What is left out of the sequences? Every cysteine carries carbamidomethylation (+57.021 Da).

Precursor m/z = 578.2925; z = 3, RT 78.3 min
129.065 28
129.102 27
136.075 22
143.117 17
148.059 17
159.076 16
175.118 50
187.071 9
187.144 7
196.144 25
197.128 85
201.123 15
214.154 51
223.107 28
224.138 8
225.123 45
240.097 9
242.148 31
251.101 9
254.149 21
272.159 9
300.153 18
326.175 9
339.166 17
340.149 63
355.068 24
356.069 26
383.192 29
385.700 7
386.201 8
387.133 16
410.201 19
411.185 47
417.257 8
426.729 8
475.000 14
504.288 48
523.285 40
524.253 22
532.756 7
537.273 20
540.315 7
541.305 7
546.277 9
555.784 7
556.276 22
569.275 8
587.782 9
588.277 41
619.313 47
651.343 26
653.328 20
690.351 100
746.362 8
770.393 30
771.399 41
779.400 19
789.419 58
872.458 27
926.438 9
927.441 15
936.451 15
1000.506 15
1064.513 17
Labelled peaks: y1+ 175.118; y3+ 417.257; y4+ 504.288; y5+ 619.313; y6+ 690.351; y7+ 789.419; y8+ 936.451; y9+ 1064.513; y9++ 532.756; y11++ 653.328; y13++ 746.362; b2+ 242.148; y7-H2O+ 771.399; y8-CH4SO+ 872.458; y9-NH3++ 524.253; y10-H2O++ 587.782; y10-NH3++ 588.277; b2-H2O+ 224.138; b2-NH3+ 225.123; b3-H2O+ 339.166; b3-NH3+ 340.149; b4-H2O+ 410.201; b4-NH3+ 411.185; b5-H2O+ 523.285; b6-H2O+ 651.343; b7-H2O+ 779.400; b8-H2O+ 926.438; a2+ 214.154; DA-CO internal 159.076; DA internal 187.071; LDA internal 300.153
Peptide: QLDALQQM[Oxidation]VADSNKR (confidence 99%)
Explained intensity: 61%
Bonds covered: 10 of 14
Cleavage: one end was not made by the enzyme
Order not fixed by the main ion series: Q1-L2, D3-A4, L5-Q6, N13-K14

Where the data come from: The biological source of the sample is Phormidium sp. OSCR. The peptides come from proteins digested with trypsin. Fragmentation by HCD; spectra measured on Q Exactive.